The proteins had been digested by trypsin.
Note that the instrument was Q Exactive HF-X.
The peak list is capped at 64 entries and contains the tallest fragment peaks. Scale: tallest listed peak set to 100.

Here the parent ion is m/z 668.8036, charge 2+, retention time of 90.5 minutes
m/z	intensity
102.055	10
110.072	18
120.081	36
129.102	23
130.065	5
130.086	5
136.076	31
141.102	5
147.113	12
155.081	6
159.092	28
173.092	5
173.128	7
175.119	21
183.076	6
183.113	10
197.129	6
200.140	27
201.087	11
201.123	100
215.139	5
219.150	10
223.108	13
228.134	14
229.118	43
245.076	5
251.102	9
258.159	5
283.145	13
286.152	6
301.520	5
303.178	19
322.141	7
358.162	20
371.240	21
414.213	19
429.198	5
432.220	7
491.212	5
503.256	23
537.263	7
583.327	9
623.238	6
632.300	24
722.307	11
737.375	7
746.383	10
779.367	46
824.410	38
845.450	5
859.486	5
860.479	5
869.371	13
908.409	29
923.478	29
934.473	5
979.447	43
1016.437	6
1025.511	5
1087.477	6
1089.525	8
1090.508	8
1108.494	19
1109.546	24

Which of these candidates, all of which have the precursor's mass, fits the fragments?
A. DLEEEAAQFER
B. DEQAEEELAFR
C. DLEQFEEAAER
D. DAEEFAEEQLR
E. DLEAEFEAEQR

Candidate E, DLEAEFEAEQR. Totals of matched b and y ions: 5 for A, 2 for B, 5 for C, 1 for D and 12 for E.

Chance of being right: 99%
Fragment annotation: immonium E 102.055, immonium F 120.081, internal EA-CO 173.092, y1 175.119, internal EA-H2O 183.076, internal EA 201.087, a2 201.123, b2 229.118, y2-NH3 286.152, y2 303.178, b3 358.162, y3-H2O 414.213, b4 429.198, y3 432.220, y4 503.256, y5 632.300, y6 779.367, y7 908.409, y8 979.447, y9 1108.494